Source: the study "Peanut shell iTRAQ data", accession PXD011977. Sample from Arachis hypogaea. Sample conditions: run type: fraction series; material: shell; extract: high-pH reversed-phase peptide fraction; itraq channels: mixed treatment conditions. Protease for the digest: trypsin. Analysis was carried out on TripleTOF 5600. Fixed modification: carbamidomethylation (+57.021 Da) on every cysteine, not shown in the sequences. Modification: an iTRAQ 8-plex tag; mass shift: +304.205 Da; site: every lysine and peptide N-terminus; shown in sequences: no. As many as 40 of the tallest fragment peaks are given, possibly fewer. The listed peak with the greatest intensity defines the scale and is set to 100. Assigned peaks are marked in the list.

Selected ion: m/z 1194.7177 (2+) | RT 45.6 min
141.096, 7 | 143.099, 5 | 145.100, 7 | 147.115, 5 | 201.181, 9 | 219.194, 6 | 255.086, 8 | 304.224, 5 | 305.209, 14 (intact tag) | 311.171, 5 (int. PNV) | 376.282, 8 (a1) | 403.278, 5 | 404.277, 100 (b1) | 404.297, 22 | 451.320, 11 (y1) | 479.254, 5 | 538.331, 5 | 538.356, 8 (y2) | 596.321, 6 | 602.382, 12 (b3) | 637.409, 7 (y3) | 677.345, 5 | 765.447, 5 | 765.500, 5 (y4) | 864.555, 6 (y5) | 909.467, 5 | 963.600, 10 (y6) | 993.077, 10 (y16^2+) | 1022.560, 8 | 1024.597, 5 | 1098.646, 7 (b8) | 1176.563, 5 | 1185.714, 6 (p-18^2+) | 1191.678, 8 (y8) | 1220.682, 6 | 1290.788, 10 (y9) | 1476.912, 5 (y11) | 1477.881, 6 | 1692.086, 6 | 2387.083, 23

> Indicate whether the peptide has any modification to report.
Negative.

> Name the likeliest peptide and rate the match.
VPTPNVSVVDLVVQVSK, probability 99%